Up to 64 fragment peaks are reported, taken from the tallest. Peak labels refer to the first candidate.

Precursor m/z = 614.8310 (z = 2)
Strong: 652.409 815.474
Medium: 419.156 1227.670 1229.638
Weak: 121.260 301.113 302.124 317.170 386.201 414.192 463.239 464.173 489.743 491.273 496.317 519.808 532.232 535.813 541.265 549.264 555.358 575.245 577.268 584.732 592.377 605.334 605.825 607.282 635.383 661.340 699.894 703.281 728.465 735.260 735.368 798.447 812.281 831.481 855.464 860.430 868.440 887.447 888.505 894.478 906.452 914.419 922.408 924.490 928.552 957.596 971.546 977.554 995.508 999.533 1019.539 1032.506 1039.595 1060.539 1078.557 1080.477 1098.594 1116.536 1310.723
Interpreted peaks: 555.358 y5, 652.409 y6 +P, 815.474 y7 +Y, 928.552 y8 +I, 301.113 b3 +GDQ, 414.192 b4 +I, 635.383 y6-NH3, 798.447 y7-NH3, 1039.595 y9-NH3, 386.201 a4, 605.825 prec-H2O++
Proposed peptide: GDQIYPPGLLR
Confidence in the match: 0.90
Alternatives: n/a
Molecular formula: C56H89N15O16
Monoisotopic mass: 1227.6612 Da
Matched intensity: 57%
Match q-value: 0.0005
Protein match: Uncharacterized protein (PDIGIT_LOCUS3637, A0A9W4U7S3)
Precursor neutral mass: 1227.647 Da

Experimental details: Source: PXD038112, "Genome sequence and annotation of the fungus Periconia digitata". Origin (species): Periconia digitata. Conditions of this sample: strain: Y3 (CNCM I-4278); material: mycelium. Enzymatic digestion was performed using trypsin. What were the spectra measured on? timsTOF Pro.